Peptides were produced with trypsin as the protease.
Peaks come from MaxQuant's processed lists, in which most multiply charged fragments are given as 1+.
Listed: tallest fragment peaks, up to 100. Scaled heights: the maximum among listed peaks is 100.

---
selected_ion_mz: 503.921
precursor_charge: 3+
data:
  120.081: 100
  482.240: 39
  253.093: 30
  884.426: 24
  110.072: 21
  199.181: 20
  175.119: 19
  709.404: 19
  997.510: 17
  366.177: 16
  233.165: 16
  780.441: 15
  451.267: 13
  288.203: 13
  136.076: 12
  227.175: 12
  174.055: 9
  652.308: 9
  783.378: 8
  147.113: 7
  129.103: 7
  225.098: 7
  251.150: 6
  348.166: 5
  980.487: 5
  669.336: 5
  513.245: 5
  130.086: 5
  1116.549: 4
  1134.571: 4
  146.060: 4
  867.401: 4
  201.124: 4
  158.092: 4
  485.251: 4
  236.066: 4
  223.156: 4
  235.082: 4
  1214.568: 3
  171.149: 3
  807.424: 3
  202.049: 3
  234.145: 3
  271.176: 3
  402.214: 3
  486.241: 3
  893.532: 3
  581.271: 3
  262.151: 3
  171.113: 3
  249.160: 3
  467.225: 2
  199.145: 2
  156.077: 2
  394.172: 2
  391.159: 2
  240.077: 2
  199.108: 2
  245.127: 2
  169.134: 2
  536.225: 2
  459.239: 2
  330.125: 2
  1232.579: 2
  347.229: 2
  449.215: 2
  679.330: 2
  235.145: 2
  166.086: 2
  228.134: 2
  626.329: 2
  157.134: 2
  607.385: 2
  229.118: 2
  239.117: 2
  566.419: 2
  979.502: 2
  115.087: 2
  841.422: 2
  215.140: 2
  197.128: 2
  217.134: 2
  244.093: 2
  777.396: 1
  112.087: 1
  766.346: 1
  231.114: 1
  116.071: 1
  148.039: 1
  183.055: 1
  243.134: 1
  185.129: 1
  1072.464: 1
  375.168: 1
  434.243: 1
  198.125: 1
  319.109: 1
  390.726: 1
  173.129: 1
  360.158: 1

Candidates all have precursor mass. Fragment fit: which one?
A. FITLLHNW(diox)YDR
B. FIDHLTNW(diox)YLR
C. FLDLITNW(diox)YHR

Answer: B

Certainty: 90%
Fragment ions:
  120.081 imm. F
  253.093 internal-DH
  884.426 y6
  110.072 imm. H
  175.119 y1
  997.510 y7
  366.177 internal-IDH
  233.165 a2
  451.267 y3
  288.203 y2
  136.076 imm. Y
  652.308 y4-NH3
  783.378 y5
  225.098 internal-DH-CO
  251.150 internal-HL
  980.487 y7-NH3
  669.336 y4
  513.245 b4
  1116.549 y8-H2O
  1134.571 y8
  867.401 y6-NH3
  201.124 internal-ID-CO
  158.092 y1-NH3
  485.251 a4
  223.156 internal-HL-CO
  271.176 y2-NH3
  467.225 internal-DHLT
  1232.579 y9-NH3
  626.329 b5
  229.118 internal-ID
  979.502 y7-H2O
  841.422 b7
  215.140 internal-LT
  197.128 internal-LT-H2O
  112.087 imm. R-NH3
  766.346 y5-NH3
  434.243 y3-NH3